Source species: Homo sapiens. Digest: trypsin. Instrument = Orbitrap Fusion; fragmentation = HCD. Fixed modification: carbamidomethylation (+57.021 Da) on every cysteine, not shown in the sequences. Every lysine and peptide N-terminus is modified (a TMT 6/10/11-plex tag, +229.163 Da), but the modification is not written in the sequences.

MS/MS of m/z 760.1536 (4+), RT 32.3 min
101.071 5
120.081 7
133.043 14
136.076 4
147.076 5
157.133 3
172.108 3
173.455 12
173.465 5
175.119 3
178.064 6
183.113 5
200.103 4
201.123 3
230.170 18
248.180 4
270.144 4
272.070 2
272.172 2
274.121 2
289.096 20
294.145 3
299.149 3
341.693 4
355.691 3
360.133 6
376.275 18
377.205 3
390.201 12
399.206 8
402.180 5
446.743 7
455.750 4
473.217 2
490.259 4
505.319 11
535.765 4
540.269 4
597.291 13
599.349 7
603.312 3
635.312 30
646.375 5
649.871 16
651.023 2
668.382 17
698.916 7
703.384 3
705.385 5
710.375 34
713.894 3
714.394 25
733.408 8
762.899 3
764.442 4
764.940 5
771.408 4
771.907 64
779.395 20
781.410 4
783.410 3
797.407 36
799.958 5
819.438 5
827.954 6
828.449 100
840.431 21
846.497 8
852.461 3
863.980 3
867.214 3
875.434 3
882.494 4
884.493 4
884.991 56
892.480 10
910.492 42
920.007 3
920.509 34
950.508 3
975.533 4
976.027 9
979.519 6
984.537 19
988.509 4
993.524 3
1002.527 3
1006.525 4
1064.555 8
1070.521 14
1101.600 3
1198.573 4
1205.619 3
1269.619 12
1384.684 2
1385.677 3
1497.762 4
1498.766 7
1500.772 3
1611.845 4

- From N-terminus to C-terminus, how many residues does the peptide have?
  Residues: 20.

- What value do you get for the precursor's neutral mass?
  The neutral mass is 3036.585 Da, from (m/z − 1.00728) × 4.

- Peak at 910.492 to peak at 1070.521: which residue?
  Gap 160.029: cysteine (C) with carbamidomethylation, residue mass 160.031.

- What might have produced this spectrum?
  M[+15.9949]YGISLCQAILDETKGDYEK
Conf.: confident, 99%

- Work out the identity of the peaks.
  {"immonium Q": 101.071, "immonium C(cam)": 133.043, "immonium Y": 136.076, "internal QA-CO": 172.108, "internal IS-H2O": 183.113, "internal QA": 200.103, "internal IS": 201.123, "tag ion": 230.170, "internal LC": 274.121, "internal CQ": 289.096, "internal CQA": 360.133, "y1": 376.275, "b1": 377.205, "internal LCQ": 402.180, "internal LCQA": 473.217, "y2": 505.319, "b2": 540.269, "b3": 597.291, "y6++": 599.349, "b4-CH4SO": 646.375, "y7++": 649.871, "y3": 668.382, "internal DETK": 703.384, "y8-H2O++": 705.385, "b4": 710.375, "y8++": 714.394, "b5-CH4SO": 733.408, "y9-H2O++": 762.899, "y9++": 771.907, "b5-H2O": 779.395, "y4": 783.410, "b5": 797.407, "y10-H2O++": 819.438, "y10++": 828.449, "y5": 840.431, "b6-CH4SO": 846.497, "a6": 882.494, "y11++": 884.991, "b6-H2O": 892.480, "b6": 910.492, "y12++": 920.509, "y13-H2O++": 975.533, "y13-NH3++": 976.027, "y13++": 984.537, "b7-CH4SO": 1006.525, "y14++": 1064.555, "b7": 1070.521, "b8": 1198.573, "b9-CH4SO": 1205.619, "b9": 1269.619}

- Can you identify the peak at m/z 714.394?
  Peak m/z 714.394 -> y8++: the last 8 residues (ETKGDYEK), charge 2+.

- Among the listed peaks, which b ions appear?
  b1, b2, b3, b4, b5, b6, b7, b8 and b9.

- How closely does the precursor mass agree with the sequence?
  The calculated value is m/z 760.1512, and the resulting error is +3.2 ppm.